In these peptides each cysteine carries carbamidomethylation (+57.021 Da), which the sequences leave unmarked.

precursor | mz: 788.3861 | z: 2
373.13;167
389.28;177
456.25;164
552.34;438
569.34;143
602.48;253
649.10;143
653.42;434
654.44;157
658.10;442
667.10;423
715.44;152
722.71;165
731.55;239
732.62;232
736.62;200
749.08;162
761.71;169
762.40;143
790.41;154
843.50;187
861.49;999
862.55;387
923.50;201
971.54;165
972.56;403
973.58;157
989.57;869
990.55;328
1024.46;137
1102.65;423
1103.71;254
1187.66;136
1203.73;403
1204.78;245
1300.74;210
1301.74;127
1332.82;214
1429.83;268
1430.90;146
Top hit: NEETLQAHTYLEK [almost certain, 99%]
Modified residues: none
Molecular formula: C68H106N18O25
Precursor mass error: -0.0 ppm
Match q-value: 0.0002
Precursor neutral mass: 1574.758 Da
Peak identities:
- 373.13: b3
- 389.28: y3
- 456.25: b4-H2O
- 552.34: y4
- 569.34: b5-H2O
- 602.48: y10++
- 653.42: y5
- 654.44: y5 M+1
- 658.10: y11-H2O++
- 667.10: y11++
- 715.44: b6
- 731.55: y12++
- 790.41: y6
- 843.50: y7-H2O
- 861.49: y7
- 862.55: y7 M+1
- 923.50: b8
- 971.54: y8-H2O
- 972.56: y8-NH3
- 973.58: y8-NH3 M+1
- 989.57: y8
- 990.55: y8 M+1
- 1024.46: b9
- 1102.65: y9
- 1103.71: y9 M+1
- 1187.66: b10
- 1203.73: y10
- 1204.78: y10 M+1
- 1300.74: b11
- 1301.74: b11 M+1
- 1332.82: y11
- 1429.83: b12
- 1430.90: b12 M+1

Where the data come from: Protease: trypsin. MS2 resolution: low (0.5 m/z tolerance).